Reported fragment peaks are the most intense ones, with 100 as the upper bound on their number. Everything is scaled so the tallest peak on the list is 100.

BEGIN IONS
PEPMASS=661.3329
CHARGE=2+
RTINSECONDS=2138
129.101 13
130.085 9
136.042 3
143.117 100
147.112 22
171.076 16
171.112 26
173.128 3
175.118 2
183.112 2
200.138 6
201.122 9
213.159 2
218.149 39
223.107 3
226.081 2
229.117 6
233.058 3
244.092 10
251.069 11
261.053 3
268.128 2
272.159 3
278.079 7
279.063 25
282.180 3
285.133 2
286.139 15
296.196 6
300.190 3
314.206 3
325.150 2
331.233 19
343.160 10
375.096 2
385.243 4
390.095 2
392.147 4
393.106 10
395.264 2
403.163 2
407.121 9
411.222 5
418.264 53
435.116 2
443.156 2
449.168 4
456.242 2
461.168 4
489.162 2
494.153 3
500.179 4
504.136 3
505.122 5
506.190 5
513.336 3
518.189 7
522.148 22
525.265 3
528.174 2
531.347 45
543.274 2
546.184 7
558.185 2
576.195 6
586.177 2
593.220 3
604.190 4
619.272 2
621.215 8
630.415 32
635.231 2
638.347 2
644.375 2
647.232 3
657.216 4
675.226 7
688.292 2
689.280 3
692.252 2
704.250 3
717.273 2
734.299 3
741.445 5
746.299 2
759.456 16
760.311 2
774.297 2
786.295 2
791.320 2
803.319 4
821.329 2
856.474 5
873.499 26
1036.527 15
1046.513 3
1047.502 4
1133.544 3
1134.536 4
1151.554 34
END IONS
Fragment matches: 147.112 = y1, 218.149 = y2, 331.233 = y3, 418.264 = y4, 531.347 = y5, 630.415 = y6, 759.456 = y7, 873.499 = y8, 1036.527 = y9, 1151.554 = y10, 171.112 = b2, 286.139 = b3, 449.168 = b4, 692.252 = b6, 791.320 = b7, 129.101 = y1-18, 130.085 = y1-17, 200.138 = y2-18, 201.122 = y2-17, 314.206 = y3-17, 513.336 = y5-18, 741.445 = y7-18, 856.474 = y8-17, 1133.544 = y10-18, 1134.536 = y10-17, 268.128 = b3-18, 546.184 = b5-17, 675.226 = b6-17, 774.297 = b7-17, 143.117 = a2, 213.159 = internal VL, 226.081 = internal NE-18, 229.117 = internal LD, 244.092 = internal NE, 251.069 = internal DM[Dioxidation]-28, 272.159 = internal SLA, 278.079 = internal M[Dioxidation]N, 279.063 = internal DM[Dioxidation], 282.180 = internal VLS-18, 300.190 = internal VLS, 325.150 = internal NEV-18, 343.160 = internal NEV, 385.243 = internal LSLA, 392.147 = internal LDM[Dioxidation], 393.106 = internal DM[Dioxidation]N, 407.121 = internal M[Dioxidation]NE, 456.242 = internal NEVL, 506.190 = internal LDM[Dioxidation]N, 522.148 = internal DM[Dioxidation]NE
Candidates, best first: {"GLDM[Dioxidation]NEVLSLAK": 0.90}
PTMs: dioxidation on M4; Chemical formula: C55H96N14O21S; Theoretical neutral mass: 1320.6595 Da; Mass error: -6.3 ppm; Matched intensity: 80%; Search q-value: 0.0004; From protein: Glu/Leu/Phe/Val dehydrogenase, C terminal (Fjoh_0457, A5FMS4); Location: 49-60; Neutral mass: 1320.651 Da

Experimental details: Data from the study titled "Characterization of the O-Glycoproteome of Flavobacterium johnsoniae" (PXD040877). The sample derives from Flavobacterium johnsoniae UW101. Recorded for this sample: strain: UW101; material: soluble fraction; extract: SDS-PAGE gel bands, trypsin digest. Proteins were proteolysed with trypsin. Instrument | Orbitrap Fusion Lumos.